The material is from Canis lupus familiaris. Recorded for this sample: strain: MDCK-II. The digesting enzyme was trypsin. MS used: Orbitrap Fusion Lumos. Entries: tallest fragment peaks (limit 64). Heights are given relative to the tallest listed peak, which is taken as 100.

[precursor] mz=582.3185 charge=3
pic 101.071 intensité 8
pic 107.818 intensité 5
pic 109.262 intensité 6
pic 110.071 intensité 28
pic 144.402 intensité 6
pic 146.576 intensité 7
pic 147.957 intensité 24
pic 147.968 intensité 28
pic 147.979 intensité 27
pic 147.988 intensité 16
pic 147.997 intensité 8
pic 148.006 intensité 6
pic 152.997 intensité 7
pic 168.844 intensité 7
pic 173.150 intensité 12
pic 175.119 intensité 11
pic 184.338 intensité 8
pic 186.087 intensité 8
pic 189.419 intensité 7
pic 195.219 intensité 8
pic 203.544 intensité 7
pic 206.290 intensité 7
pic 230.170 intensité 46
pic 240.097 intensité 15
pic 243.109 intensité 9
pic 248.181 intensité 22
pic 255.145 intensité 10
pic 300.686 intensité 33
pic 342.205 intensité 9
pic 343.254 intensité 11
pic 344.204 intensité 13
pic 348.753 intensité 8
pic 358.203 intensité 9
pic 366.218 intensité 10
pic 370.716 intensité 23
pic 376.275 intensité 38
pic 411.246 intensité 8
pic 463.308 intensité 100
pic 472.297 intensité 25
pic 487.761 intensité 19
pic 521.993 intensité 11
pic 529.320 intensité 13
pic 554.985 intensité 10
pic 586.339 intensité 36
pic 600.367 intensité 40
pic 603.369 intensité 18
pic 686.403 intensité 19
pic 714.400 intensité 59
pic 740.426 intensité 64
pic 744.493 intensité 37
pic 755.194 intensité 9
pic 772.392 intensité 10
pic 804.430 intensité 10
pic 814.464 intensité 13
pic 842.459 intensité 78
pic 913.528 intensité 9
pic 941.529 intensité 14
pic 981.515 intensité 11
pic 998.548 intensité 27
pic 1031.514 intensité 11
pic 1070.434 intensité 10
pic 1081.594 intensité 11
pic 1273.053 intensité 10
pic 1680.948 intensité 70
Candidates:
  [TMT6plex]-LEGGQQVGM[Oxidation]HSK[TMT6plex] (99%)
Chemical formula: C68[13C]8H127N19[15N]2O23S
Monoisotopic mass: 1743.9343 Da
Mass error: -0.4 ppm
Bonds covered: 11 of 11
Neutral mass: 1743.934 Da
Residues whose order the peaks leave open: none
Labelled peaks:
pic 101.071 intensité 8 imm Q
pic 107.818 intensité 5 unknown
pic 109.262 intensité 6 unknown
pic 110.071 intensité 28 imm H
pic 144.402 intensité 6 unknown
pic 146.576 intensité 7 unknown
pic 147.957 intensité 24 unknown
pic 147.968 intensité 28 unknown
pic 147.979 intensité 27 unknown
pic 147.988 intensité 16 unknown
pic 147.997 intensité 8 unknown
pic 148.006 intensité 6 unknown
pic 152.997 intensité 7 unknown
pic 168.844 intensité 7 unknown
pic 173.150 intensité 12 unknown
pic 175.119 intensité 11 unknown
pic 184.338 intensité 8 unknown
pic 186.087 intensité 8 int GQ
pic 189.419 intensité 7 unknown
pic 195.219 intensité 8 unknown
pic 203.544 intensité 7 unknown
pic 206.290 intensité 7 unknown
pic 230.170 intensité 46 tag ion
pic 240.097 intensité 15 unknown
pic 243.109 intensité 9 int GGQ
pic 248.181 intensité 22 unknown
pic 255.145 intensité 10 unknown
pic 300.686 intensité 33 y3++
pic 342.205 intensité 9 unknown
pic 343.254 intensité 11 b1
pic 344.204 intensité 13 unknown
pic 348.753 intensité 8 unknown
pic 358.203 intensité 9 unknown
pic 366.218 intensité 10 unknown
pic 370.716 intensité 23 unknown
pic 376.275 intensité 38 y1
pic 411.246 intensité 8 unknown
pic 463.308 intensité 100 y2
pic 472.297 intensité 25 b2
pic 487.761 intensité 19 unknown
pic 521.993 intensité 11 unknown
pic 529.320 intensité 13 b3
pic 554.985 intensité 10 unknown
pic 586.339 intensité 36 b4
pic 600.367 intensité 40 y3
pic 603.369 intensité 18 unknown
pic 686.403 intensité 19 a5
pic 714.400 intensité 59 b5
pic 740.426 intensité 64 y5-CH4SO
pic 744.493 intensité 37 unknown
pic 755.194 intensité 9 unknown
pic 772.392 intensité 10 unknown
pic 804.430 intensité 10 y5
pic 814.464 intensité 13 a6
pic 842.459 intensité 78 b6
pic 913.528 intensité 9 a7
pic 941.529 intensité 14 b7
pic 981.515 intensité 11 b8-NH3
pic 998.548 intensité 27 b8
pic 1031.514 intensité 11 unknown
pic 1070.434 intensité 10 unknown
pic 1081.594 intensité 11 unknown
pic 1273.053 intensité 10 unknown
pic 1680.948 intensité 70 unknown